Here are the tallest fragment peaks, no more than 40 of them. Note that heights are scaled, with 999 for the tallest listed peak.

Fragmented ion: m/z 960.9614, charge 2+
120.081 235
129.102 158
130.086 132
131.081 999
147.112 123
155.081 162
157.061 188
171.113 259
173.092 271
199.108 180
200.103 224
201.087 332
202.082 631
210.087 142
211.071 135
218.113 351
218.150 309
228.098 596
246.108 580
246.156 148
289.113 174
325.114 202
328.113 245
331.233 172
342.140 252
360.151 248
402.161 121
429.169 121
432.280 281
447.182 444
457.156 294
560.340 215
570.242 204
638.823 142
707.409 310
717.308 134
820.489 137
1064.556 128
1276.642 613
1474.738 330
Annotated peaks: 147.112 -> y1 +K | 218.150 -> y2 +A | 331.233 -> y3 +L | 432.280 -> y4 +T | 560.340 -> y5 +Q | 707.409 -> y6 +F | 820.489 -> y7 +L | 1064.556 -> y9 +DE | 1276.642 -> y11 +PD | 638.823 -> y11++ | 1474.738 -> y13 +PT | 246.108 -> b2 +[Carbamidomethyl]-TS | 360.151 -> b3 +N | 447.182 -> b4 +S | 129.102 -> y1-H2O | 130.086 -> y1-NH3 | 228.098 -> b2-H2O | 342.140 -> b3-H2O | 429.169 -> b4-H2O | 131.081 -> a1 | 218.113 -> a2 | 171.113 -> internal PT-CO | 199.108 -> internal PT | 202.082 -> internal SN | 289.113 -> internal SNS | 328.113 -> internal PDD | 457.156 -> internal PDDE | 570.242 -> internal PDDEL | 717.308 -> internal PDDELF | 120.081 -> Imm-F
Sequence: [Carbamidomethyl]-TSNSPTPDDELFQTLAK
Conf.: moderate, 70%
Measured neutral mass: 1919.908 Da

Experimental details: Origin (species): Mus musculus. Citrated plasma diluted, heparin affinity chromatography, 2 M NaCl eluate adsorbed on StrataClean beads, on-bead trypsin digestion, yeast enolase spike; nanoLC C18 2 h gradient, Q Exactive top10 data-dependent acquisition, Top3 label-free quantification. The sample: strain: CD1; material: plasma; extract: heparin-bound fraction; health: normal pancreas. Digestion of the proteins employed trypsin. Instrument | Q Exactive.